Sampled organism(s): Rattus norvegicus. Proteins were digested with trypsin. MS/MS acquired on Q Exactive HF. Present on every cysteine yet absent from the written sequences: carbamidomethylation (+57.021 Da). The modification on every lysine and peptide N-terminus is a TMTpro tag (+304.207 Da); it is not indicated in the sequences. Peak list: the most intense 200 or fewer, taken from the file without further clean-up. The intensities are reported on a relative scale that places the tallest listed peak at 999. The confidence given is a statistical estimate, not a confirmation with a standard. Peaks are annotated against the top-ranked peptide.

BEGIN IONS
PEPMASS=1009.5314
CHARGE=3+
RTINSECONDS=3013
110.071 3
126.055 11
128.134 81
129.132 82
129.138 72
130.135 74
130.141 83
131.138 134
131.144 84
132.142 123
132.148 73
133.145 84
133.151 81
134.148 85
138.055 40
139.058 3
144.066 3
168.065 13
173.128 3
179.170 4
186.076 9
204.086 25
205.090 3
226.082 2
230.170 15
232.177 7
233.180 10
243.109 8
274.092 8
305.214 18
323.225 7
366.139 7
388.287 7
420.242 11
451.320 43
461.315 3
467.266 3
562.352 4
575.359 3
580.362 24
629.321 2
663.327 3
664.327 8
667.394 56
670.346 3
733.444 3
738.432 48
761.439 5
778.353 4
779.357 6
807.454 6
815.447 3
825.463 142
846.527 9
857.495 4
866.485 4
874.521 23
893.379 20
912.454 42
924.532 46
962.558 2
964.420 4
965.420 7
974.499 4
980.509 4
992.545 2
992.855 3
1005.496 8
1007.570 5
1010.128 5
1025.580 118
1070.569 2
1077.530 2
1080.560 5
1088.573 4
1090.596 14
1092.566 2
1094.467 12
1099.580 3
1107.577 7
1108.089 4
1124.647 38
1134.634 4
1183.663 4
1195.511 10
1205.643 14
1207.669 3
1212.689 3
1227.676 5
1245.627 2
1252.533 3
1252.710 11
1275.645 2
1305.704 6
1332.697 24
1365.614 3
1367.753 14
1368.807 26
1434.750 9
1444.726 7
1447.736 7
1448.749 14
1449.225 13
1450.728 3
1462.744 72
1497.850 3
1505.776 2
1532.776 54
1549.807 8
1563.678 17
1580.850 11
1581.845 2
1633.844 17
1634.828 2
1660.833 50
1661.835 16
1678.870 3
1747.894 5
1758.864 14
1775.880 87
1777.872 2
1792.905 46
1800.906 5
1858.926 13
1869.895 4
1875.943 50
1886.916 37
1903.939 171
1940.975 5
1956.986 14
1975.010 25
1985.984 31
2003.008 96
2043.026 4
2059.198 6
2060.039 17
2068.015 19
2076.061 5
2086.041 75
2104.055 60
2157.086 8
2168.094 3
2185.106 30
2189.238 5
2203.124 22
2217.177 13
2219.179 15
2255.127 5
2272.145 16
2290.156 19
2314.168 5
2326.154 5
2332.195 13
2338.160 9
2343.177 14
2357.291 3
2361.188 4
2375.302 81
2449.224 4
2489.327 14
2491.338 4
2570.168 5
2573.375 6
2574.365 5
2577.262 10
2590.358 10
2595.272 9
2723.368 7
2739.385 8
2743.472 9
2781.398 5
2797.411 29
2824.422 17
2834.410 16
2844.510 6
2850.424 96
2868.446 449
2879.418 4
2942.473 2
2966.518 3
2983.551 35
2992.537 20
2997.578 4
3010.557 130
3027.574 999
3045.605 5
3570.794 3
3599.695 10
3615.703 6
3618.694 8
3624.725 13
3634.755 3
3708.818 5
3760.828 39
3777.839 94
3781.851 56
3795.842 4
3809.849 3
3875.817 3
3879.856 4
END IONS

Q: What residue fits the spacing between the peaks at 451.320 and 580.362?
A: The peaks are 129.042 apart, matching glutamate (E) with residue mass 129.043.

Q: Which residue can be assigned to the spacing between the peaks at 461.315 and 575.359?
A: Gap: 114.044 | Match: asparagine (N) | Residue mass: 114.043

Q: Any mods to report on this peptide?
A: The answer is no.

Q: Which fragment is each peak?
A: {"825.463": "y5", "131.138": "reporter", "132.142": "reporter", "1025.580": "y7", "134.148": "reporter", "133.145": "reporter", "131.144": "reporter", "130.141": "reporter", "129.132": "reporter", "133.151": "reporter", "128.134": "reporter", "2086.041": "b15-NH3", "130.135": "reporter", "132.148": "reporter", "129.138": "reporter", "667.394": "y3", "1532.776": "b10", "1660.833": "b11", "738.432": "y4", "924.532": "y6", "451.320": "y1", "1124.647": "y8", "2185.106": "b16-NH3", "1332.697": "b8", "580.362": "y2", "874.521": "b4", "305.214": "cleaved tag", "1661.835": "b11 iso1", "2272.145": "b17-NH3", "1090.596": "b6", "2343.177": "b18-NH3", "1252.710": "y9", "846.527": "a4", "1444.726": "b9-NH3", "807.454": "y5-H2O", "1007.570": "y7-H2O", "761.439": "b3", "857.495": "b4-NH3", "562.352": "y2-H2O", "575.359": "b2", "733.444": "a3", "461.315": "b1", "1092.566": "b16-H2O^2"}

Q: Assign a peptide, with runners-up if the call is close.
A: RNWISENQEAQNQVTVSASEK - very high

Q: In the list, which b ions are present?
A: b1, b2, b3, b4, b6, b8, b10 and b11.